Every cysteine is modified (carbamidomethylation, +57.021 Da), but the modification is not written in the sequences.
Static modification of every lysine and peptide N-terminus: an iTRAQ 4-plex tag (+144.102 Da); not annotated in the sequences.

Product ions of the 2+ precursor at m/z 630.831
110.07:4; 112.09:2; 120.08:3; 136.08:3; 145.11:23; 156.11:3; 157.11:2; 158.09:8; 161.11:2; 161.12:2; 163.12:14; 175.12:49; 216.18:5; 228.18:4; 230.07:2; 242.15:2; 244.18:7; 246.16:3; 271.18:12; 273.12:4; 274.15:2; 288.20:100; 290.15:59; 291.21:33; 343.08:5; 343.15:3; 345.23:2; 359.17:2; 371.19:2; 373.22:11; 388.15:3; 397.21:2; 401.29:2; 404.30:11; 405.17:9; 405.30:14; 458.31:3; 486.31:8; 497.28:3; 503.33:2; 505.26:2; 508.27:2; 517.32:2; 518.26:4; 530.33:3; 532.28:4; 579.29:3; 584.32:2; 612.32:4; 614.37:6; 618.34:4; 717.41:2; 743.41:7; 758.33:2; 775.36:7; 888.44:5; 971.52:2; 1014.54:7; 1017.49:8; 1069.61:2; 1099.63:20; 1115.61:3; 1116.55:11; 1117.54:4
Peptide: VELQELN(+0.98)DR, very strong, 99%
Modifications: deamidation on N7; Formula: C50[13C]3H89N14[15N]O20; Explained intensity: 44%; Bond coverage: 8 of 8; Precursor neutral mass: 1259.647 Da
What each peak is:
- 112.09: Imm-R-NH3
- 145.11: cleaved tag
- 157.11: y1-H2O
- 158.09: y1-NH3
- 175.12: y1
- 216.18: a1
- 244.18: b1
- 273.12: y2-NH3
- 290.15: y2
- 345.23: a2
- 371.19: internal-ELQ
- 373.22: b2
- 388.15: y3-NH3
- 405.17: y3
- 458.31: a3
- 486.31: b3
- 518.26: y4
- 614.37: b4
- 743.41: b5
- 758.33: y6-NH3
- 775.36: y6
- 888.44: y7
- 971.52: b7
- 1017.49: y8

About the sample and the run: Biological source: Mus musculus. Experimental condition: material: sperm; itraq mix: Cmtm4 knockout and wild type. Proteins were subjected to digestion with trypsin. Instrument | Q Exactive.